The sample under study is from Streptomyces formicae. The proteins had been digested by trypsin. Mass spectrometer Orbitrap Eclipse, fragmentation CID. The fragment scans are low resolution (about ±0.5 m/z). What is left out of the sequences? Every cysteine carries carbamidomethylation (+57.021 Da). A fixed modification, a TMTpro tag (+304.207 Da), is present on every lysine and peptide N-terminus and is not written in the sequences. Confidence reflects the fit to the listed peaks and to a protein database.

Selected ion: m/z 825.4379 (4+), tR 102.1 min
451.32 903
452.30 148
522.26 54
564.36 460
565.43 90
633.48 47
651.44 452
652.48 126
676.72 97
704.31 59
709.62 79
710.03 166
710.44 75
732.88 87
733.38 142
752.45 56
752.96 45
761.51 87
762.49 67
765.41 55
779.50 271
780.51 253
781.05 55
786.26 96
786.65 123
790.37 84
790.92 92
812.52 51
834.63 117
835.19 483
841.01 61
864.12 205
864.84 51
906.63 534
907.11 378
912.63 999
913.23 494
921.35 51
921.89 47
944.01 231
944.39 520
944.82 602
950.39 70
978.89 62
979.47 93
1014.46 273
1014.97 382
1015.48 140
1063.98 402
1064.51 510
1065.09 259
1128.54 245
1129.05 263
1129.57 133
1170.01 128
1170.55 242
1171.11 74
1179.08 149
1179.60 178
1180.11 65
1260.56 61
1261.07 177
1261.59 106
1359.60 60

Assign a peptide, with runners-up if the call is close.
VDVDPLISHIADFDDAVETYQSLK [0.99]

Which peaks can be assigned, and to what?
912.63 b14-H2O²⁺, 451.32 y1, 1064.51 b17²⁺, 564.36 y2, 651.44 y3, 1014.97 b16²⁺, 779.50 y4, 1129.05 b18²⁺, 864.12 b13²⁺, 1261.07 b20²⁺, 1179.08 b19²⁺ or y18²⁺, 452.30 y1+i, 733.38 b4, 652.48 y3+i, 786.26 y18³⁺, 979.47 b15²⁺, 790.92 b12²⁺, 565.43 y2+i, 761.51 y4-H2O, 732.88 b11²⁺, 522.26 y6²⁺, 812.52 b5-H2O, 633.48 y3-H2O

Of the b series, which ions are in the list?
b4, b11, b12, b13, b15, b16, b17, b18 and b20.